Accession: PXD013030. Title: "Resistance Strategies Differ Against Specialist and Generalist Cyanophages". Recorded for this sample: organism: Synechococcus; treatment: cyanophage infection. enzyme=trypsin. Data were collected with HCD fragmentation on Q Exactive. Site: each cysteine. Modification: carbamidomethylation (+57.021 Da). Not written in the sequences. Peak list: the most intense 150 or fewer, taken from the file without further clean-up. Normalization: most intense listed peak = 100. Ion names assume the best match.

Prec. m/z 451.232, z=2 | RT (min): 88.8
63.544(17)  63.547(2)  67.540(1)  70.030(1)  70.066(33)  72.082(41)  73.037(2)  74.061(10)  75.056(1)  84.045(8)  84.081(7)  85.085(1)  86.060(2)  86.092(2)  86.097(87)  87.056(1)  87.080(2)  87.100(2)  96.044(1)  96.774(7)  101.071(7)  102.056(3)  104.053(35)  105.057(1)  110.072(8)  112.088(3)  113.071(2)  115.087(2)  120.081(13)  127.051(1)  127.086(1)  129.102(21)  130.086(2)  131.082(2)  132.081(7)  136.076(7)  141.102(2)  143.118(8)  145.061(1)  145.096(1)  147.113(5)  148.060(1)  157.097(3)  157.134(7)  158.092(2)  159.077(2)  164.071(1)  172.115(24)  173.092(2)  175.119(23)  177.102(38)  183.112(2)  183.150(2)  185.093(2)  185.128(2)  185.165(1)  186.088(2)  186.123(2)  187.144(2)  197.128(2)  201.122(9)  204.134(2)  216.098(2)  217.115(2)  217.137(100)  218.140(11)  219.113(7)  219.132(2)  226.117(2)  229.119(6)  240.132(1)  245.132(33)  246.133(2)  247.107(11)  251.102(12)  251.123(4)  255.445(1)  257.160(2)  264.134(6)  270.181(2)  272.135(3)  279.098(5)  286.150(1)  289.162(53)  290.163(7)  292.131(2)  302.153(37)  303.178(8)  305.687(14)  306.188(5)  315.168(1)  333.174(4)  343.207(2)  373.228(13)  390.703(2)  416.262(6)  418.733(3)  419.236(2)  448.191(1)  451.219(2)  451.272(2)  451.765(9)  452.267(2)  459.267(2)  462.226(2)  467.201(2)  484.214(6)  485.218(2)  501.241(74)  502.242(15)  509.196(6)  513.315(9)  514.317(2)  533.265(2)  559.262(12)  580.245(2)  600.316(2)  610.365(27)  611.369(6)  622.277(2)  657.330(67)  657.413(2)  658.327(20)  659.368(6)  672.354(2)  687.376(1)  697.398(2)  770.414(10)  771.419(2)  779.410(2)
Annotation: 70.066 = immonium P, 72.082 = immonium V, 86.097 = immonium L/I, 87.056 = immonium N, 87.100 = immonium L/I iso1, 104.053 = immonium M, 105.057 = immonium M iso1, 112.088 = immonium R-NH3, 129.102 = int GV-CO, 157.097 = int GV, 158.092 = y1-NH3, 175.119 = y1, 197.128 = int VP, 217.137 = a2, 218.140 = a2 iso1, 245.132 = b2, 246.133 = b2 iso1, 251.123 = y4^2+, 270.181 = int LGV, 272.135 = y2-NH3, 289.162 = y2, 290.163 = y2 iso1, 302.153 = b3, 484.214 = y4-NH3, 485.218 = y4-NH3 iso1, 501.241 = y4, 502.242 = y4 iso1, 657.330 = y6, 770.414 = y7, 771.419 = y7 iso1
Ranked matches:
1. MLGVPDNR, 0.99
Bond coverage: 6 of 7 | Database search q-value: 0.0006 | Order not fixed by the main ion series: P5-D6